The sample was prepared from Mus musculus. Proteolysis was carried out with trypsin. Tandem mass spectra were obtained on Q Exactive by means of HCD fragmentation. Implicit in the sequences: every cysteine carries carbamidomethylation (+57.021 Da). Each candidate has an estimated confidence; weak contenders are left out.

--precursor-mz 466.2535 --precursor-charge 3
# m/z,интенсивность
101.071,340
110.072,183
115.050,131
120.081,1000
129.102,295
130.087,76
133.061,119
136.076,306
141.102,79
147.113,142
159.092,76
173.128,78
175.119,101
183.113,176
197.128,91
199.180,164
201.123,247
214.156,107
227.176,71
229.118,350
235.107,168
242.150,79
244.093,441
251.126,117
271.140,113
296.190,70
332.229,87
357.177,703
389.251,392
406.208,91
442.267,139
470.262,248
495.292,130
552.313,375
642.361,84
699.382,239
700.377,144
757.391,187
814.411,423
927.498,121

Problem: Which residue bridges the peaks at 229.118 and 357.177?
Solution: The step is 128.059; glutamine (Q) has residue mass 128.059 and matches it.

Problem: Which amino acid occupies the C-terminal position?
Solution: It is lysine (K).

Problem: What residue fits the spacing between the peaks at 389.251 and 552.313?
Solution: Between the peaks lies a gap of 163.062, matching tyrosine (Y), for which the residue mass is 163.063.

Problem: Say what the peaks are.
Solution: 147.11 -> y1, 389.25 -> y2, 552.31 -> y3, 699.38 -> y4, 814.41 -> y5, 927.50 -> y6, 229.12 -> b2, 357.18 -> b3, 470.26 -> b4, 129.10 -> y1-H2O, 130.09 -> y1-NH3, 201.12 -> a2, 442.27 -> a4, 199.18 -> int(LI-CO), 214.16 -> int(QL-CO), 227.18 -> int(LI), 242.15 -> int(QL), 244.09 -> int(DQ), 406.21 -> int(YK(+114.04)), 101.07 -> Q immonium, 120.08 -> F immonium, 136.08 -> Y immonium

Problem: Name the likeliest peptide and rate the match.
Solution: LDQLIDFYK(+114.04)K
Probability correct: 0.99

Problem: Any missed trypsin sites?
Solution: Missed cleavages: none.

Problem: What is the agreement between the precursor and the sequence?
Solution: Using the theoretical m/z of 466.2539, one obtains an error of -0.8 ppm.

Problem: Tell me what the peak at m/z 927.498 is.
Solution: m/z 927.498 represents y6, namely the last 6 residues (IDFYKK), charge 1+.